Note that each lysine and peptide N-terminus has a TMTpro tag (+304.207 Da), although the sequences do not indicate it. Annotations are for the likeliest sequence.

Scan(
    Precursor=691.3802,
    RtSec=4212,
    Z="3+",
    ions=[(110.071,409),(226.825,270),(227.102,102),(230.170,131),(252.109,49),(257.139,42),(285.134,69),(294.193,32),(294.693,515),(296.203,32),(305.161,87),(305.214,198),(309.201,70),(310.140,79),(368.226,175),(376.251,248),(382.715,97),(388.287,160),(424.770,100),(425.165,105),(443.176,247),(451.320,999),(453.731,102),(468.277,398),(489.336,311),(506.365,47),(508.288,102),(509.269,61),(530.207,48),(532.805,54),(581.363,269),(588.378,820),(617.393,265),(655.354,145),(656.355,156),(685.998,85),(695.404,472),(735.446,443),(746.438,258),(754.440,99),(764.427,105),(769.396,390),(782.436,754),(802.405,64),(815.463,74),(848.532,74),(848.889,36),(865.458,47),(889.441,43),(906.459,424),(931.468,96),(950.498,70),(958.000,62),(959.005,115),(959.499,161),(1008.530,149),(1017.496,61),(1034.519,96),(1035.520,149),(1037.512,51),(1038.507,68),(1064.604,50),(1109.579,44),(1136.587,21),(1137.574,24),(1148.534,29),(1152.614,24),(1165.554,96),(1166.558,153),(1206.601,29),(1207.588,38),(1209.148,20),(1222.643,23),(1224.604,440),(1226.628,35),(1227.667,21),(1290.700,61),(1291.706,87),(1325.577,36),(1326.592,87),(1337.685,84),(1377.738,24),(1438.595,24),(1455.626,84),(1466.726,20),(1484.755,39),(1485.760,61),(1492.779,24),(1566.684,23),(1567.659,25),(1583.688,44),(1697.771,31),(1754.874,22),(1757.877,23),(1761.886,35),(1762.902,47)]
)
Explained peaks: 451.320 y1, 588.378 y2, 294.693 y2++, 735.446 y3, 368.226 y3++, 848.532 y4, 424.770 y4++, 1064.604 y6, 532.805 y6++, 1290.700 y8, 1377.738 y9, 468.277 b1, 581.363 b2, 695.404 b3, 782.436 b4, 1008.530 b6, 1109.579 b7, 1224.604 b8, 1337.685 b9, 1484.755 b10, 764.427 b4-H2O, 1206.601 b8-H2O, 1207.588 b8-NH3, 802.405 b11-H2O++, 754.440 a4, 227.102 int. PE, 257.139 int. FH-CO, 285.134 int. FH, 443.176 int. PETD, 110.071 H immonium, 305.214 tag ion, 1291.706 y8 M+1, 1485.760 b10 M+1
Proposed peptide: YLNSPETDIFHK (prob. 99%)
Precursor mass error: -2.3 ppm; Explained intensity: 56%; Bond coverage: 10 of 11

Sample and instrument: The protein sample was treated with trypsin for digestion. Analysis was carried out on Orbitrap Fusion Lumos.